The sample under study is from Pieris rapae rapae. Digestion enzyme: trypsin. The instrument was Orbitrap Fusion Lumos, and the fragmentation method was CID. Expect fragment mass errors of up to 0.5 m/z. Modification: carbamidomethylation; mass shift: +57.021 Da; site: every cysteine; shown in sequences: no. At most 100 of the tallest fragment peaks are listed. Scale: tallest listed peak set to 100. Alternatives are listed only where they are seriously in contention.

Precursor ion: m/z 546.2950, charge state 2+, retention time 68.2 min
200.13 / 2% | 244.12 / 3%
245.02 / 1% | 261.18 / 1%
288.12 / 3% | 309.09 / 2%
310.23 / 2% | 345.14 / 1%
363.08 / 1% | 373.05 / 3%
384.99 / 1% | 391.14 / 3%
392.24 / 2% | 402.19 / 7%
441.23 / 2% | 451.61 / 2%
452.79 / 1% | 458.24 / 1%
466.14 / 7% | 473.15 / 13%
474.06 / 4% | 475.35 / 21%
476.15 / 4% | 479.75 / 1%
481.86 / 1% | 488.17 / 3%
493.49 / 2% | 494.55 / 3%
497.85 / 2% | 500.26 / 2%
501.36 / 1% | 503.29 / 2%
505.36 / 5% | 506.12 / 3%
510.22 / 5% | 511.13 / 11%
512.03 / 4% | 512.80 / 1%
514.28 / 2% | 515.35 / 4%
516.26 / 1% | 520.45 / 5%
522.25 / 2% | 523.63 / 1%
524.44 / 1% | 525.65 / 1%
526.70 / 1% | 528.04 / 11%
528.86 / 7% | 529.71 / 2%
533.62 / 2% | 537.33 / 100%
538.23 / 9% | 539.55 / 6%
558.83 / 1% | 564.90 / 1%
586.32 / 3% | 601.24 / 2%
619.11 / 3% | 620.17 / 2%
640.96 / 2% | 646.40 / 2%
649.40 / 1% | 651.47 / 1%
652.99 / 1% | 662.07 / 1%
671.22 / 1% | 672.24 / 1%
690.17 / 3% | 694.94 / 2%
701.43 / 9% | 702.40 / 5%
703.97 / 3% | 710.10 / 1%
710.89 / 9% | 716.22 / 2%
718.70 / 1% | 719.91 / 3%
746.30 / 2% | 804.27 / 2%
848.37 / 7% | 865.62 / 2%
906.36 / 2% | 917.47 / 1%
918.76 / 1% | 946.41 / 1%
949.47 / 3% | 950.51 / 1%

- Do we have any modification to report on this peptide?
  No, there is none to report.

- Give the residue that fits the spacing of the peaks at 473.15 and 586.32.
  The separation is 113.17, consistent with leucine or isoleucine (L/I) at residue mass 113.08.

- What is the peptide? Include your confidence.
  1) AATFDIANIR [confident, 99%]

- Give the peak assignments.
  537.33 = parent-H2O²⁺ | 475.35 = y8²⁺ | 473.15 = y4 | 511.13 = y9²⁺ | 701.43 = y6 | 402.19 = y3 | 848.37 = y7 | 702.40 = y6 isotope | 474.06 = y4 isotope | 244.12 = b3 | 586.32 = y5 | 690.17 = b7 | 373.05 = b4-H2O | 949.47 = y8 | 619.11 = b6 | 391.14 = b4 | 488.17 = b5-H2O | 288.12 = y2 | 601.24 = b6-H2O | 950.51 = y8 isotope

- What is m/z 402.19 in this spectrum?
  Peak m/z 402.19 -> y3: the last 3 residues (NIR), charge 1+.